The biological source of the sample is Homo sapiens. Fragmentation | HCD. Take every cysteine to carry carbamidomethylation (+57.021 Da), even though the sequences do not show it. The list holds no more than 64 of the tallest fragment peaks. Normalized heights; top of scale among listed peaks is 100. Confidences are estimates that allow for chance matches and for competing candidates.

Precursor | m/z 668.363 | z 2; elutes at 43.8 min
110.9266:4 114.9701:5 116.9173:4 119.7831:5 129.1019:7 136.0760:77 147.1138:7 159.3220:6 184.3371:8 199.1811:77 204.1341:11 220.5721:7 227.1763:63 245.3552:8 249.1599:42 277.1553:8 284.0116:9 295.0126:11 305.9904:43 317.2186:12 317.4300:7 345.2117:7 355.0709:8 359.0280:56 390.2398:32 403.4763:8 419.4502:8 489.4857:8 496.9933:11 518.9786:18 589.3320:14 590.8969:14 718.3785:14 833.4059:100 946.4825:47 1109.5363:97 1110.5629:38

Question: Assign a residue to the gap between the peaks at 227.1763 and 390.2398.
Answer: A difference of 163.0635 is observed; it matches tyrosine (Y), residue mass 163.0633.

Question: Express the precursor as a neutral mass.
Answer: With 1.00728 as the proton mass, (m/z − 1.00728) × 2 = 1334.711 Da.

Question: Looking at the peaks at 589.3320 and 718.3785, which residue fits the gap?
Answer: Gap 129.0465: glutamate (E), residue mass 129.0426.

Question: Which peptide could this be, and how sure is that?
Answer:
#1 LLYLDESNALGK: almost certain, 99%

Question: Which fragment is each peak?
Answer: y1 +K 147.11 | y2 +G 204.13 | y3 +L 317.22 | y6 +SNA 589.33 | y7 +E 718.38 | y8 +D 833.41 | y9 +L 946.48 | y10 +Y 1109.54 | b2 +LL 227.18 | b3 +Y 390.24 | y1-H2O 129.10 | a2 199.18 | int LY-CO 249.16 | int LY 277.16 | Imm-Y 136.08